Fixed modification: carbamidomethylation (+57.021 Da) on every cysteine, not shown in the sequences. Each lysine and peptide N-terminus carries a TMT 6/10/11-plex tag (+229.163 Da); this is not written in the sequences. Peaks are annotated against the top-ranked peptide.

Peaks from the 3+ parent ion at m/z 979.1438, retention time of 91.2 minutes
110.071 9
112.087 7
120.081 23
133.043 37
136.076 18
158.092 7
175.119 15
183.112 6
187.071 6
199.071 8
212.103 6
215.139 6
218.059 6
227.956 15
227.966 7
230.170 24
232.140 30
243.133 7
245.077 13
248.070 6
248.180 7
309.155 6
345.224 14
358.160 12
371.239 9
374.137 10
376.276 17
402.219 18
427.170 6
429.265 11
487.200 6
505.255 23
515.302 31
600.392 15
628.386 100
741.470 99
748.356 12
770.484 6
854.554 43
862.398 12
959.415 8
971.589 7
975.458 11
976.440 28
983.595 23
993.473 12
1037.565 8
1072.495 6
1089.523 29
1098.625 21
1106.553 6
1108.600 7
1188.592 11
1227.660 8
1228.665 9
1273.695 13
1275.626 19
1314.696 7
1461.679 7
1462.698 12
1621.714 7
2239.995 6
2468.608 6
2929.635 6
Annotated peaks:
mz,ion
175.119,y(1) +R
232.140,y(2) +G
345.224,y(3) +I
505.255,y(4) +C
748.356,y(6) +GW
862.398,y(7) +N
976.440,y(8) +N
1089.523,y(9) +L
1188.592,y(10) +V
1275.626,y(11) +S
1461.679,y(13) +GE
1621.714,y(14) +C
402.219,b(2) +GD
515.302,b(3) +L
628.386,b(4) +I
741.470,b(5) +I
854.554,b(6) +L
983.595,b(7) +E
1098.625,b(8) +D
1227.660,b(9) +E
1314.696,b(10) +S
158.092,y(1)-NH3
959.415,y(8)-NH3
1072.495,y(9)-NH3
600.392,a(4)
187.071,GE internal
215.139,LE-CO internal
218.059,CG internal
243.133,LE internal
245.077,ED internal
248.070,SC internal
358.160,LED internal
487.200,LEDE internal
112.087,imm R-NH3
133.043,imm C(cam)
230.170,tag ion
1228.665,b(9) 13C
Sequence: GDLIILEDESCGESVLNNGWCIGR, 0.99
Mods: only the fixed ones
Elemental formula: C121[13C]4H200N33[15N]O43S2
Calculated monoisotopic mass: 2934.4054 Da
Precursor mass error: +1.4 ppm
Intensity explained: 74%
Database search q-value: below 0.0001
Protein: Myosin-VIIa (ck, Q9V3Z6)
Location: 1584-1607
Residues whose order the peaks leave open: G1-D2, G12-E13, G19-W20

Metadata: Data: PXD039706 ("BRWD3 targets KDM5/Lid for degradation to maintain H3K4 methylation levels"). Species: Drosophila melanogaster. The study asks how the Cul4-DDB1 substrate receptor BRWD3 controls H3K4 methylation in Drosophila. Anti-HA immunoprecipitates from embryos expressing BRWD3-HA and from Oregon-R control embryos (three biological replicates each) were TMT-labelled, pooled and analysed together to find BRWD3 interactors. Conditions of this sample: material: embryos; time: 18-24 h after egg laying; extract: anti-HA immunoprecipitation; mixed conditions: BRWD3-HA IP and Oregon-R control IP, 3 replicates each. Digest: trypsin. Tandem mass spectra were obtained on Orbitrap Fusion by means of HCD fragmentation.